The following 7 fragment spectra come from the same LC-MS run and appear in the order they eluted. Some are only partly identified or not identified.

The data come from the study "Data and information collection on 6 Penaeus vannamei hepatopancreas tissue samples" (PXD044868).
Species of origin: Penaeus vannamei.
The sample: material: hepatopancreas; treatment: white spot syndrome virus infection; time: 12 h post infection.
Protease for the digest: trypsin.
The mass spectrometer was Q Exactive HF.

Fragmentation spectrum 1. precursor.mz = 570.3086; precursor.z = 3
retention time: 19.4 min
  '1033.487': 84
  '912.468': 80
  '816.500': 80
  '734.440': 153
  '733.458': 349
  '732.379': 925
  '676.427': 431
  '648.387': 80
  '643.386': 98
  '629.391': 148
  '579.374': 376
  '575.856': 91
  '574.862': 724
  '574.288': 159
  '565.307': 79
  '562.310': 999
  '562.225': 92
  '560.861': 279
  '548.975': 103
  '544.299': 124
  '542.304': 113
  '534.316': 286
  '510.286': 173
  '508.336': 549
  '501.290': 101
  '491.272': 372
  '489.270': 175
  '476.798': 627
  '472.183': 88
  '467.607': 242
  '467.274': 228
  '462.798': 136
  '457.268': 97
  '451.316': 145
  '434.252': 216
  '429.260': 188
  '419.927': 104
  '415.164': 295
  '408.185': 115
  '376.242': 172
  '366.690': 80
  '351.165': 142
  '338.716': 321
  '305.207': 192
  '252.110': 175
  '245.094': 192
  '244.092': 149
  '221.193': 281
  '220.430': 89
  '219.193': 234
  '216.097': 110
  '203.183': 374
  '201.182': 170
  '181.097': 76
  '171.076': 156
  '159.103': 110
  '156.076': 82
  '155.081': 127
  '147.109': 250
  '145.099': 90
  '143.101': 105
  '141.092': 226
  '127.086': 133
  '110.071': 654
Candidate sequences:
- [iTRAQ8plex]-EGAP[Oxidation]GPM[Oxidation]GPAGK[iTRAQ8plex] 55%
- [iTRAQ8plex]-EGAP[Oxidation]GP[Oxidation]MGPAGK[iTRAQ8plex] 20%
The peaks do not settle the modification site.
Marked peaks under the best match:
  '1033.487': 84 b8
  '912.468': 80 b7-CH4SO
  '816.500': 80 unassigned
  '734.440': 153 unassigned
  '733.458': 349 unassigned
  '732.379': 925 b5
  '676.427': 431 y4
  '648.387': 80 unassigned
  '643.386': 98 unassigned
  '629.391': 148 unassigned
  '579.374': 376 y3
  '575.856': 91 unassigned
  '574.862': 724 unassigned
  '574.288': 159 unassigned
  '565.307': 79 unassigned
  '562.310': 999 b3
  '562.225': 92 unassigned
  '560.861': 279 unassigned
  '548.975': 103 parent-CH4SO 3+
  '544.299': 124 b3-H2O
  '542.304': 113 unassigned
  '534.316': 286 a3
  '510.286': 173 unassigned
  '508.336': 549 y2
  '501.290': 101 unassigned
  '491.272': 372 b2
  '489.270': 175 y7 2+
  '476.798': 627 unassigned
  '472.183': 88 internal-P[Oxidation]GPM[Oxidation]G
  '467.607': 242 unassigned
  '467.274': 228 unassigned
  '462.798': 136 unassigned
  '457.268': 97 y7-CH4SO 2+
  '451.316': 145 y1
  '434.252': 216 b1
  '429.260': 188 unassigned
  '419.927': 104 unassigned
  '415.164': 295 internal-P[Oxidation]GPM[Oxidation]
  '408.185': 115 unassigned
  '376.242': 172 unassigned
  '366.690': 80 unassigned
  '351.165': 142 unassigned
  '338.716': 321 y4 2+
  '305.207': 192 unassigned
  '252.110': 175 unassigned
  '245.094': 192 unassigned
  '244.092': 149 unassigned
  '221.193': 281 unassigned
  '220.430': 89 unassigned
  '219.193': 234 unassigned
  '216.097': 110 unassigned
  '203.183': 374 unassigned
  '201.182': 170 unassigned
  '181.097': 76 unassigned
  '171.076': 156 unassigned
  '159.103': 110 unassigned
  '156.076': 82 unassigned
  '155.081': 127 unassigned
  '147.109': 250 unassigned
  '145.099': 90 unassigned
  '143.101': 105 unassigned
  '141.092': 226 unassigned
  '127.086': 133 unassigned
  '110.071': 654 unassigned

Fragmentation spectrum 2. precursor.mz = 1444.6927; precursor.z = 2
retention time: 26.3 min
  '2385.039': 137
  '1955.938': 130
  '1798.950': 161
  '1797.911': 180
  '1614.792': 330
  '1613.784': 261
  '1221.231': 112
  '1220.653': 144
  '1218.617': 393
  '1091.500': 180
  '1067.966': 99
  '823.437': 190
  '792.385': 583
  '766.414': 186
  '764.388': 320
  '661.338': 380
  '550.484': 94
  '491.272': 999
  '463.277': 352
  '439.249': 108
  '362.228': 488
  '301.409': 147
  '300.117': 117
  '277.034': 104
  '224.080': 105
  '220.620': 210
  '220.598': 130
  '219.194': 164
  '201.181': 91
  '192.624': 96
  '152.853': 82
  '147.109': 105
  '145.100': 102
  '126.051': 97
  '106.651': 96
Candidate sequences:
- [iTRAQ8plex]-GEP[Oxidation]GMP[Oxidation]GEP[Oxidation]AP[Oxidation]PGQP[Oxidation]GPQGPP[Oxidation]GVAGPR 15%
- [iTRAQ8plex]-GEP[Oxidation]GMP[Oxidation]GEP[Oxidation]APP[Oxidation]GQP[Oxidation]GPQGP[Oxidation]PGVAGPR 15%
The peaks do not settle the modification site.
Marked peaks under the best match:
  '2385.039': 137 unassigned
  '1955.938': 130 unassigned
  '1798.950': 161 unassigned
  '1797.911': 180 y19
  '1614.792': 330 y17 iso1
  '1613.784': 261 y17
  '1221.231': 112 unassigned
  '1220.653': 144 unassigned
  '1218.617': 393 y13
  '1091.500': 180 b8
  '1067.966': 99 unassigned
  '823.437': 190 y9
  '792.385': 583 b5
  '766.414': 186 y8
  '764.388': 320 a5
  '661.338': 380 b4
  '550.484': 94 unassigned
  '491.272': 999 b2
  '463.277': 352 a2
  '439.249': 108 unassigned
  '362.228': 488 b1
  '301.409': 147 unassigned
  '300.117': 117 internal-EP[Oxidation]G
  '277.034': 104 unassigned
  '224.080': 105 unassigned
  '220.620': 210 unassigned
  '220.598': 130 unassigned
  '219.194': 164 unassigned
  '201.181': 91 unassigned
  '192.624': 96 unassigned
  '152.853': 82 unassigned
  '147.109': 105 unassigned
  '145.100': 102 unassigned
  '126.051': 97 unassigned
  '106.651': 96 unassigned

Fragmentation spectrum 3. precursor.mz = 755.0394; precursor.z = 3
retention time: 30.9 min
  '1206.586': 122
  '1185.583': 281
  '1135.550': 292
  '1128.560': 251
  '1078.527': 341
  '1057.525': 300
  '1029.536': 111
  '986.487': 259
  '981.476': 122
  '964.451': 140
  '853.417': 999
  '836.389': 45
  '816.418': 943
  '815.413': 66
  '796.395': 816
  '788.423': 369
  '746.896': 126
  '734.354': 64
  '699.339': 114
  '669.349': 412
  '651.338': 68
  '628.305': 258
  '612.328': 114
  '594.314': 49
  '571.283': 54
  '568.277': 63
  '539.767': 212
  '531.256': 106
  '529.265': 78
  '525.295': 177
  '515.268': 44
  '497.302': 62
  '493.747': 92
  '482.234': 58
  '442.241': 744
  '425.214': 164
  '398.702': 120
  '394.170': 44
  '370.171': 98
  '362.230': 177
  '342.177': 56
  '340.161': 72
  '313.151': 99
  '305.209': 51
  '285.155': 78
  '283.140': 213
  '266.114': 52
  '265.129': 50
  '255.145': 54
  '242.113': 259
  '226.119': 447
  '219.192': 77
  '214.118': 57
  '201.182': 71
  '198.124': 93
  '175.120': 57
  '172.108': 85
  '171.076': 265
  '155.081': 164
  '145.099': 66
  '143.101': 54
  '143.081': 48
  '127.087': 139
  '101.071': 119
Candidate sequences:
- [iTRAQ8plex]-GYSGFP[Oxidation]GAAGPQGPAGEP[Oxidation]GPR 75%
Marked peaks:
  '1206.586': 122 y13
  '1185.583': 281 b10
  '1135.550': 292 y12
  '1128.560': 251 b9
  '1078.527': 341 y11
  '1057.525': 300 b8
  '1029.536': 111 a8
  '986.487': 259 b7
  '981.476': 122 y10
  '964.451': 140 y10-NH3
  '853.417': 999 y9
  '836.389': 45 y9-NH3
  '816.418': 943 b5
  '815.413': 66 unassigned
  '796.395': 816 y8
  '788.423': 369 a5
  '746.896': 126 unassigned
  '734.354': 64 unassigned
  '699.339': 114 y7
  '669.349': 412 b4
  '651.338': 68 b4-H2O
  '628.305': 258 y6
  '612.328': 114 b3
  '594.314': 49 b3-H2O
  '571.283': 54 y5
  '568.277': 63 y12 2+
  '539.767': 212 y11 2+
  '531.256': 106 y11-NH3 2+
  '529.265': 78 unassigned
  '525.295': 177 b2
  '515.268': 44 unassigned
  '497.302': 62 a2
  '493.747': 92 unassigned
  '482.234': 58 y10-H2O 2+
  '442.241': 744 y4
  '425.214': 164 y4-NH3
  '398.702': 120 y8 2+
  '394.170': 44 unassigned
  '370.171': 98 internal-P[Oxidation]GAAG
  '362.230': 177 b1
  '342.177': 56 unassigned
  '340.161': 72 internal-GPQG
  '313.151': 99 internal-P[Oxidation]GAA
  '305.209': 51 unassigned
  '285.155': 78 unassigned
  '283.140': 213 internal-GPQ
  '266.114': 52 unassigned
  '265.129': 50 unassigned
  '255.145': 54 y2-NH3
  '242.113': 259 internal-P[Oxidation]GA
  '226.119': 447 internal-PQ
  '219.192': 77 unassigned
  '214.118': 57 unassigned
  '201.182': 71 unassigned
  '198.124': 93 internal-PQ-CO
  '175.120': 57 y1
  '172.108': 85 unassigned
  '171.076': 265 internal-P[Oxidation]G
  '155.081': 164 internal-GP
  '145.099': 66 unassigned
  '143.101': 54 unassigned
  '143.081': 48 internal-AA
  '127.087': 139 internal-GP-CO
  '101.071': 119 imm(Q)

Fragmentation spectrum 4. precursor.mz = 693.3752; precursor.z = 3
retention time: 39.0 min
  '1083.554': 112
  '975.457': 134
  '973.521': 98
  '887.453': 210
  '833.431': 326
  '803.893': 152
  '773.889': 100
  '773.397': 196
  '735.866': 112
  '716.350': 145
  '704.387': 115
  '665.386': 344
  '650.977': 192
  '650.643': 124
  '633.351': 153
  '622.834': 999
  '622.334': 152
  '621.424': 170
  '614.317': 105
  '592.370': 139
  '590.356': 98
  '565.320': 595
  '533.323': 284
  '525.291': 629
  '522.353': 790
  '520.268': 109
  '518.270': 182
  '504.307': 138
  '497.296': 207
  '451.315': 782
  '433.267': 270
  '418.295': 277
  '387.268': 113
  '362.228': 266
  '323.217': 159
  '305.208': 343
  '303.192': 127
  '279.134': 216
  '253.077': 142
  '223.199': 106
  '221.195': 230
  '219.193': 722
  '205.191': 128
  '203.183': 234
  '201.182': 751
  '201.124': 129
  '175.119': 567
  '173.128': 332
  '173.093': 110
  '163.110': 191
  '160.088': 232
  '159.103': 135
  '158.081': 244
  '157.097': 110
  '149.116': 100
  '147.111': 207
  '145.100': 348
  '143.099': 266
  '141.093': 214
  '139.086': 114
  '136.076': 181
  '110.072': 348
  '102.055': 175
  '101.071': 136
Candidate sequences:
- [iTRAQ8plex]-IDVSN[Deamidated]N[Deamidated]RGEEVLATVR 40%
Marked peaks:
  '1083.554': 112 unassigned
  '975.457': 134 unassigned
  '973.521': 98 y9
  '887.453': 210 unassigned
  '833.431': 326 unassigned
  '803.893': 152 unassigned
  '773.889': 100 unassigned
  '773.397': 196 y14 2+
  '735.866': 112 unassigned
  '716.350': 145 unassigned
  '704.387': 115 unassigned
  '665.386': 344 unassigned
  '650.977': 192 unassigned
  '650.643': 124 unassigned
  '633.351': 153 unassigned
  '622.834': 999 y11 2+
  '622.334': 152 unassigned
  '621.424': 170 unassigned
  '614.317': 105 y11-NH3 2+
  '592.370': 139 unassigned
  '590.356': 98 unassigned
  '565.320': 595 y10 2+
  '533.323': 284 b2
  '525.291': 629 unassigned
  '522.353': 790 unassigned
  '520.268': 109 unassigned
  '518.270': 182 unassigned
  '504.307': 138 unassigned
  '497.296': 207 unassigned
  '451.315': 782 unassigned
  '433.267': 270 unassigned
  '418.295': 277 b1
  '387.268': 113 unassigned
  '362.228': 266 unassigned
  '323.217': 159 unassigned
  '305.208': 343 unassigned
  '303.192': 127 unassigned
  '279.134': 216 unassigned
  '253.077': 142 unassigned
  '223.199': 106 unassigned
  '221.195': 230 unassigned
  '219.193': 722 unassigned
  '205.191': 128 unassigned
  '203.183': 234 unassigned
  '201.182': 751 unassigned
  '201.124': 129 unassigned
  '175.119': 567 y1
  '173.128': 332 unassigned
  '173.093': 110 unassigned
  '163.110': 191 unassigned
  '160.088': 232 unassigned
  '159.103': 135 unassigned
  '158.081': 244 unassigned
  '157.097': 110 unassigned
  '149.116': 100 unassigned
  '147.111': 207 unassigned
  '145.100': 348 unassigned
  '143.099': 266 unassigned
  '141.093': 214 unassigned
  '139.086': 114 unassigned
  '136.076': 181 unassigned
  '110.072': 348 unassigned
  '102.055': 175 imm(E)
  '101.071': 136 unassigned

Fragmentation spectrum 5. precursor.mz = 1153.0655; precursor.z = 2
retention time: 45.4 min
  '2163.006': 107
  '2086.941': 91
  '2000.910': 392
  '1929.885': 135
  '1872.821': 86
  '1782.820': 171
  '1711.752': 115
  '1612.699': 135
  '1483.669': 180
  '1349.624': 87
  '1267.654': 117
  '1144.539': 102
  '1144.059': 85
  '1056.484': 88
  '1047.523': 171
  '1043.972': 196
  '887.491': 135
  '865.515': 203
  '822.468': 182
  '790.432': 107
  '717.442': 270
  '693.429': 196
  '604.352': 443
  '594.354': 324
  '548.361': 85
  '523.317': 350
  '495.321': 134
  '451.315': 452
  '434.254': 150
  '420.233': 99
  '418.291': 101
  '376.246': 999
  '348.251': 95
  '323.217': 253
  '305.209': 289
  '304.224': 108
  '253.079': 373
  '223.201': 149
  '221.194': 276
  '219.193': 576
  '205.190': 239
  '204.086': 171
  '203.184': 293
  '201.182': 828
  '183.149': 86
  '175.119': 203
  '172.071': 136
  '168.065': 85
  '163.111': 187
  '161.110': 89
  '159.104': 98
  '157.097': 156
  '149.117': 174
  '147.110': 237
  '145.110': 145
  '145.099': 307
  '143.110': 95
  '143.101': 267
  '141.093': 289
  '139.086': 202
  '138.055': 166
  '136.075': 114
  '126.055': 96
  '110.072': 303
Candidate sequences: unknown

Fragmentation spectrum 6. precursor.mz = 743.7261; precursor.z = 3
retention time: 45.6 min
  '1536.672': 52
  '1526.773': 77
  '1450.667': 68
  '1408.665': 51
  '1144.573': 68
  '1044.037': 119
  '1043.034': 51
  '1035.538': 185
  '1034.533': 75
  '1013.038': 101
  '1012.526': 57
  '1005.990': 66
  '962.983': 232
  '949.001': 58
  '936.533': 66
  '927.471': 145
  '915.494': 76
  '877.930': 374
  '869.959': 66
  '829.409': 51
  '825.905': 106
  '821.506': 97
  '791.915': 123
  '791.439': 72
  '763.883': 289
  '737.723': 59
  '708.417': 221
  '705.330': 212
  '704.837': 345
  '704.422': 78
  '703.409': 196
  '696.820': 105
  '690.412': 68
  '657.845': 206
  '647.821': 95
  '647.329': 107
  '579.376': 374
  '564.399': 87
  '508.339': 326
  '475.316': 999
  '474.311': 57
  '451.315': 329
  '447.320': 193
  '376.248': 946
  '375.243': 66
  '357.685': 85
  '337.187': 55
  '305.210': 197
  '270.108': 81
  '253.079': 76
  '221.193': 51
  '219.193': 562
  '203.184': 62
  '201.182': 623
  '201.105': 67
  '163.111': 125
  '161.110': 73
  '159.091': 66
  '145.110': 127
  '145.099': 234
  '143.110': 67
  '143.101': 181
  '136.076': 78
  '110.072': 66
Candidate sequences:
- [iTRAQ8plex]-AVPMPDGLADDIEAGK[iTRAQ8plex] + a sodium ion in place of a proton (+21.982 Da) (site open) 90%
Marked peaks:
  '1536.672': 52 unassigned
  '1526.773': 77 y12
  '1450.667': 68 unassigned
  '1408.665': 51 b11
  '1144.573': 68 y8
  '1044.037': 119 unassigned
  '1043.034': 51 unassigned
  '1035.538': 185 unassigned
  '1034.533': 75 unassigned
  '1013.038': 101 unassigned
  '1012.526': 57 unassigned
  '1005.990': 66 unassigned
  '962.983': 232 unassigned
  '949.001': 58 unassigned
  '936.533': 66 y6
  '927.471': 145 y15 2+
  '915.494': 76 b6
  '877.930': 374 y14 2+
  '869.959': 66 unassigned
  '829.409': 51 y13 2+
  '825.905': 106 unassigned
  '821.506': 97 y5
  '791.915': 123 unassigned
  '791.439': 72 unassigned
  '763.883': 289 y12 2+
  '737.723': 59 parent-H2O 3+
  '708.417': 221 y4
  '705.330': 212 unassigned
  '704.837': 345 unassigned
  '704.422': 78 unassigned
  '703.409': 196 b4
  '696.820': 105 unassigned
  '690.412': 68 y4-H2O
  '657.845': 206 y10 2+
  '647.821': 95 unassigned
  '647.329': 107 unassigned
  '579.376': 374 y3
  '564.399': 87 unassigned
  '508.339': 326 y2
  '475.316': 999 b2
  '474.311': 57 unassigned
  '451.315': 329 y1
  '447.320': 193 a2
  '376.248': 946 b1
  '375.243': 66 unassigned
  '357.685': 85 unassigned
  '337.187': 55 unassigned
  '305.210': 197 cleaved tag
  '270.108': 81 internal-PDG
  '253.079': 76 unassigned
  '221.193': 51 unassigned
  '219.193': 562 unassigned
  '203.184': 62 unassigned
  '201.182': 623 unassigned
  '201.105': 67 unassigned
  '163.111': 125 unassigned
  '161.110': 73 unassigned
  '159.091': 66 unassigned
  '145.110': 127 unassigned
  '145.099': 234 unassigned
  '143.110': 67 unassigned
  '143.101': 181 unassigned
  '136.076': 78 unassigned
  '110.072': 66 unassigned

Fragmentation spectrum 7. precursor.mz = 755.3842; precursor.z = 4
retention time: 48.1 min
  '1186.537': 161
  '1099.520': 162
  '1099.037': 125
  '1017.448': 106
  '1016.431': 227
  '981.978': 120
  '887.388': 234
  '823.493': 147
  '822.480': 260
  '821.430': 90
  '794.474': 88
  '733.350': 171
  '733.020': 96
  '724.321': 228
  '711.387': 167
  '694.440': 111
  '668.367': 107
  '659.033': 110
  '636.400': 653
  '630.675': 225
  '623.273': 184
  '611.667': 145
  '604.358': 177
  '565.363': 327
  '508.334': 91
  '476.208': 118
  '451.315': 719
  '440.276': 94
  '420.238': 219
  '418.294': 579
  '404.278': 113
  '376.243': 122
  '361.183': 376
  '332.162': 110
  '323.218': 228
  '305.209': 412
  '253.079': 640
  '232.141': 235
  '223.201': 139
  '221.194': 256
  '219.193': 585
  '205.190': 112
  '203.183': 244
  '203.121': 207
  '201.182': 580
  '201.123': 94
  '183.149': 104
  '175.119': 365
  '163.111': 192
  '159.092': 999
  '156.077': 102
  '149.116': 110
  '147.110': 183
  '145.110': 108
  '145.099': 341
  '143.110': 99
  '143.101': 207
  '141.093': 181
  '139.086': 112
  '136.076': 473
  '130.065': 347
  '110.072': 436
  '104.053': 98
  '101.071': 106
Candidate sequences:
- [iTRAQ8plex]-IFAWPHK[iTRAQ8plex]DNN[Deamidated]GIEYTFDEGR 85%
- [iTRAQ8plex]-IFAWPHK[iTRAQ8plex]DN[Deamidated]NGIEYTFDEGR 10%
The peaks do not settle the modification site.
Marked peaks under the best match:
  '1186.537': 161 y10
  '1099.520': 162 unassigned
  '1099.037': 125 y16 2+
  '1017.448': 106 unassigned
  '1016.431': 227 y8
  '981.978': 120 y14 2+
  '887.388': 234 y7
  '823.493': 147 unassigned
  '822.480': 260 b4
  '821.430': 90 unassigned
  '794.474': 88 unassigned
  '733.350': 171 y16 3+ iso1
  '733.020': 96 y16 3+
  '724.321': 228 y6
  '711.387': 167 b13 3+
  '694.440': 111 unassigned
  '668.367': 107 b12 3+
  '659.033': 110 unassigned
  '636.400': 653 b3
  '630.675': 225 b11 3+
  '623.273': 184 y5
  '611.667': 145 b10 3+
  '604.358': 177 unassigned
  '565.363': 327 b2
  '508.334': 91 unassigned
  '476.208': 118 y4
  '451.315': 719 unassigned
  '440.276': 94 unassigned
  '420.238': 219 unassigned
  '418.294': 579 b1
  '404.278': 113 unassigned
  '376.243': 122 unassigned
  '361.183': 376 y3
  '332.162': 110 unassigned
  '323.218': 228 unassigned
  '305.209': 412 cleaved tag
  '253.079': 640 unassigned
  '232.141': 235 y2
  '223.201': 139 unassigned
  '221.194': 256 unassigned
  '219.193': 585 unassigned
  '205.190': 112 unassigned
  '203.183': 244 unassigned
  '203.121': 207 unassigned
  '201.182': 580 unassigned
  '201.123': 94 unassigned
  '183.149': 104 unassigned
  '175.119': 365 y1
  '163.111': 192 unassigned
  '159.092': 999 imm(W)
  '156.077': 102 unassigned
  '149.116': 110 unassigned
  '147.110': 183 unassigned
  '145.110': 108 unassigned
  '145.099': 341 unassigned
  '143.110': 99 unassigned
  '143.101': 207 unassigned
  '141.093': 181 unassigned
  '139.086': 112 unassigned
  '136.076': 473 imm(Y)
  '130.065': 347 unassigned
  '110.072': 436 imm(H)
  '104.053': 98 unassigned
  '101.071': 106 unassigned